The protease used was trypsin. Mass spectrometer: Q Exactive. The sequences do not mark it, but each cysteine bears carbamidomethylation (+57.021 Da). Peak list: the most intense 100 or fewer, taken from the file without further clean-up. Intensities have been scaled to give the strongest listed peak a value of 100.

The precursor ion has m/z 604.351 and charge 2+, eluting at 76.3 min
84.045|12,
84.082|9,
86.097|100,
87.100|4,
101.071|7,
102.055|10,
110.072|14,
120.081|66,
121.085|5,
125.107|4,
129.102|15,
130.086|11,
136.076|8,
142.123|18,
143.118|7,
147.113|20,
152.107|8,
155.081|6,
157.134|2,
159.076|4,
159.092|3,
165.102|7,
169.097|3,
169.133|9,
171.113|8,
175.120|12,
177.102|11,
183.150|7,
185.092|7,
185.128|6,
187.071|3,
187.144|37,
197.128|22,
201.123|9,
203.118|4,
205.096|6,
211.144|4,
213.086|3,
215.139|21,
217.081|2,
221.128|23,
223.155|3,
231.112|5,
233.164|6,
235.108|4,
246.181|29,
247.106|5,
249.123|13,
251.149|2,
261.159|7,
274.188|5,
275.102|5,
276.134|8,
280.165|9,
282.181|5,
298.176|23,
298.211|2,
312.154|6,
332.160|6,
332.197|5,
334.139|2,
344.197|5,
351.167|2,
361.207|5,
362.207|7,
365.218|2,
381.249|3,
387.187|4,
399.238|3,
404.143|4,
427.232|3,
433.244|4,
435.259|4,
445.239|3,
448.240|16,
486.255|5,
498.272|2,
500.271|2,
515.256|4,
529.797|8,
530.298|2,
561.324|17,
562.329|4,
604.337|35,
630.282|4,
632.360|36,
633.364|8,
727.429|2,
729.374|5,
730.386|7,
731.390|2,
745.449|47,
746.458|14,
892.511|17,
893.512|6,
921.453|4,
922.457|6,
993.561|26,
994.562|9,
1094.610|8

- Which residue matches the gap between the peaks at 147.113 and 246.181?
  The match is valine (V): gap 99.068, residue mass 99.068.

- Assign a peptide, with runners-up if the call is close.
  LTTFLALSDVK - confident

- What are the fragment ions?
  imm. K-NH3: 84.082
imm. L/I: 86.097
imm. L/I isotope: 87.100
imm. F: 120.081
imm. F isotope: 121.085
y(1)-H2O: 129.102
y(1)-NH3: 130.086
y(1): 147.113
internal LA-CO: 157.134
internal LA: 185.128
a(2): 187.144
b(2)-H2O: 197.128
internal LS: 201.123
b(2): 215.139
internal TF-CO: 221.128
internal TF-H2O: 231.112
internal FL-CO: 233.164
y(2): 246.181
internal TF: 249.123
internal FL: 261.159
b(3)-H2O: 298.176
internal LAL: 298.211
internal FLA: 332.197
internal TFL-H2O: 344.197
y(3): 361.207
internal TFL: 362.207
internal ALSD: 387.187
internal TFLA: 433.244
b(4)-H2O: 445.239
y(4): 448.240
y(5): 561.324
y(5) isotope: 562.329
y(6): 632.360
y(6) isotope: 633.364
y(7)-H2O: 727.429
y(7): 745.449
y(7) isotope: 746.458
y(8): 892.511
y(8) isotope: 893.512
y(9): 993.561
y(9) isotope: 994.562
y(10): 1094.610